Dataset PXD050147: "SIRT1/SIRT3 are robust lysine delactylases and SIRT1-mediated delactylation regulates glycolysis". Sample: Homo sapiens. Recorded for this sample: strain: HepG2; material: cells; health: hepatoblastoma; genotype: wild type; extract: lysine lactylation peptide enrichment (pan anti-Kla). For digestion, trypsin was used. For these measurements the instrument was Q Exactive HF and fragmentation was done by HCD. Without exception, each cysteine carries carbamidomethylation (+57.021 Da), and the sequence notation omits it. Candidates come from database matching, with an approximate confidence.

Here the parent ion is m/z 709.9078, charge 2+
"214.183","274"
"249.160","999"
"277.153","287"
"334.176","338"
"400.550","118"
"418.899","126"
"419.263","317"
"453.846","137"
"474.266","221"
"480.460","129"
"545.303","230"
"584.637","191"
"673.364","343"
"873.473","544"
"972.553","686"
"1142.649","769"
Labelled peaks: 474.266 y4; 545.303 y5; 673.364 y6; 873.473 y7; 972.553 y8; 1142.649 y10; 277.153 b2; 334.176 b3; 249.160 a2
First choice: YIGIVK(+72.02)QAGLER (prob. 0.90)
Modified residues: lactylation on K6
Bonds covered: 7 of 11
Species: Homo sapiens
Neutral mass: 1417.801 Da
Residues the ladder does not order: Y1-I2, G9-R12